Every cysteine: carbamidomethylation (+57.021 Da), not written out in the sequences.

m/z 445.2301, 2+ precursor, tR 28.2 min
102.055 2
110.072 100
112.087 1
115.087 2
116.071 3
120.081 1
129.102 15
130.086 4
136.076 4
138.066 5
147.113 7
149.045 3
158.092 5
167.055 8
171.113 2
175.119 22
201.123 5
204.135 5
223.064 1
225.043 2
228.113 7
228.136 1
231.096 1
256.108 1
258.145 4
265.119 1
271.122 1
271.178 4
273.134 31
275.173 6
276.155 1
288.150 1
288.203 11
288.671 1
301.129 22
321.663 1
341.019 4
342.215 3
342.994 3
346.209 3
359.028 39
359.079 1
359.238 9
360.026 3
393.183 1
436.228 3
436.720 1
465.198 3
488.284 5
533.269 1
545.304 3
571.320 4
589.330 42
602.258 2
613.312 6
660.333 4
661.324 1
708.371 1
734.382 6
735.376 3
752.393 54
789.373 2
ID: HYTEAIR
Confidence: very high, 99%
Runners-up: none
PTMs: none | Elemental formula: C39H60N12O12 | Monoisotopic mass: 888.4454 Da | Mass error: +0.3 ppm | Backbone bonds with an ion: 6 of 6 | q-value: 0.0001 | Measured neutral mass: 888.446 Da | Order not fixed by the main ion series: none
Marked peaks: 102.055 is immonium E, 110.072 is immonium H, 112.087 is immonium R-NH3, 136.076 is immonium Y, 158.092 is y1-NH3, 175.119 is y1, 231.096 is internal-TE, 265.119 is internal-YT, 271.178 is y2-NH3, 273.134 is a2, 288.203 is y2, 301.129 is b2, 342.215 is y3-NH3, 359.238 is y3, 436.228 is prec-H2O(2+), 436.720 is prec-NH3(2+), 465.198 is internal-YTEA, 488.284 is y4, 571.320 is y5-H2O, 589.330 is y5, 602.258 is b5, 734.382 is y6-H2O, 752.393 is y6

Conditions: The digest was prepared with trypsin. The instrument was Q Exactive.